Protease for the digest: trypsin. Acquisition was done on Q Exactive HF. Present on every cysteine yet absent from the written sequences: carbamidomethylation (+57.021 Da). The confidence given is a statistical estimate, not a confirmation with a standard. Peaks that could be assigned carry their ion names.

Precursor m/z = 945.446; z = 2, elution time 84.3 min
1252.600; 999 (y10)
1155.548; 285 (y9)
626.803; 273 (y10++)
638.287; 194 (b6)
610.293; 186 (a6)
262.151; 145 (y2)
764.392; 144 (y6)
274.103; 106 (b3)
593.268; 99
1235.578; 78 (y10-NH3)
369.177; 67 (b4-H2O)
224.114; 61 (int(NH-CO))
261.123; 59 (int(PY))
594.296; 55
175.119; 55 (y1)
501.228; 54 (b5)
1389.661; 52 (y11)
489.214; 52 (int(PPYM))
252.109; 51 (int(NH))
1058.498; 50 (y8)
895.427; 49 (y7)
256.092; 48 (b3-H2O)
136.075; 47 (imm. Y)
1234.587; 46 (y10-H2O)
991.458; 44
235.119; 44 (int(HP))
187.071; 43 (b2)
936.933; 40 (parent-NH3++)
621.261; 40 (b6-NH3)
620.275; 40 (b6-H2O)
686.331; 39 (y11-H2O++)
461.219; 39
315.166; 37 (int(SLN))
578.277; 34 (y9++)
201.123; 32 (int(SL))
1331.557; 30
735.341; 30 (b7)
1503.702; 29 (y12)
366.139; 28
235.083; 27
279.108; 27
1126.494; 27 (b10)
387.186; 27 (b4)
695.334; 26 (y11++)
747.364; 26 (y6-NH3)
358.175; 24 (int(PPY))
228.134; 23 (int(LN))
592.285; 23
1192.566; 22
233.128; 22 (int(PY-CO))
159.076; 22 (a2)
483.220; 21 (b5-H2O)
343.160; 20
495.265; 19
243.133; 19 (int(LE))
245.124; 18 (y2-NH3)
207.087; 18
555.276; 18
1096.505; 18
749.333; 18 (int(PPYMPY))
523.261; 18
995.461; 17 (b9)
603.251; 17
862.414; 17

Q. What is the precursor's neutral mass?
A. From (m/z − 1.00728) × 2 we get 1888.877 Da.

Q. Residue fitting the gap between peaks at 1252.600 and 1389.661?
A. The difference is 137.061, which corresponds to histidine (H), residue mass 137.059.

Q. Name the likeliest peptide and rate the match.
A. DASLNHPPYMPYLESR (prob. 99%)

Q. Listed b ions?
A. b2, b3, b4, b5, b6, b7, b9 and b10.

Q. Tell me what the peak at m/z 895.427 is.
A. Peak at m/z 895.427, assigned y7: the last 7 residues (MPYLESR), charge 1+.

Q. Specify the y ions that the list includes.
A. y1, y2, y6, y7, y8, y9, y10, y11 and y12.

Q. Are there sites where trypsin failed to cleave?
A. Missed sites: 0.